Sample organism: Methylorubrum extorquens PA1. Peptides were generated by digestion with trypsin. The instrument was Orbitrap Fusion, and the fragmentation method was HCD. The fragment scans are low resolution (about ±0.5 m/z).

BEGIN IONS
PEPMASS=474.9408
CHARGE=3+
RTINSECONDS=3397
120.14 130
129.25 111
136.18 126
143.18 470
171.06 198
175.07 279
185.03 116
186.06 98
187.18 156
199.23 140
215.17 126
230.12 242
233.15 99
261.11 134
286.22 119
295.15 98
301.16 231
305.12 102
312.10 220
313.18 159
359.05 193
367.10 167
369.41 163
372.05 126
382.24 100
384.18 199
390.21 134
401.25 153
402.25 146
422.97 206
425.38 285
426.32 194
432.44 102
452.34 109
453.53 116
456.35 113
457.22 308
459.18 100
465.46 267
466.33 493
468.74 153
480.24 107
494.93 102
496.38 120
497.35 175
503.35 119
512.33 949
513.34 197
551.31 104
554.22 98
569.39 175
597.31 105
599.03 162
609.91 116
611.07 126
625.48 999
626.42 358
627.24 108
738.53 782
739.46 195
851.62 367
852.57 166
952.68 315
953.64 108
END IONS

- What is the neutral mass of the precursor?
  Take the m/z, subtract 1.00728, multiply what remains by 3, and you get 1421.801 Da.

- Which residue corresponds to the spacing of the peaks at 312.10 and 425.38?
  The gap is 113.28, which matches leucine or isoleucine (L/I), residue mass 113.08.

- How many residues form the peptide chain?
  It has 13 residues.

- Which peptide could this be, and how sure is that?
  VADNATLILSLHR (confidence 0.99)

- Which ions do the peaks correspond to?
  143.18 is a2 | 175.07 is y1 | 286.22 is b3 | 312.10 is y2 | 382.24 is b4-H2O | 425.38 is y3 | 456.35 is b9(2+) | 512.33 is y4 | 513.34 is y4 iso1 | 569.39 is y10(2+) | 625.48 is y5 | 626.42 is y5 iso1 | 738.53 is y6 | 739.46 is y6 iso1 | 851.62 is y7 | 852.57 is y7 iso1 | 952.68 is y8 | 953.64 is y8 iso1

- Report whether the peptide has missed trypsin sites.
  None present.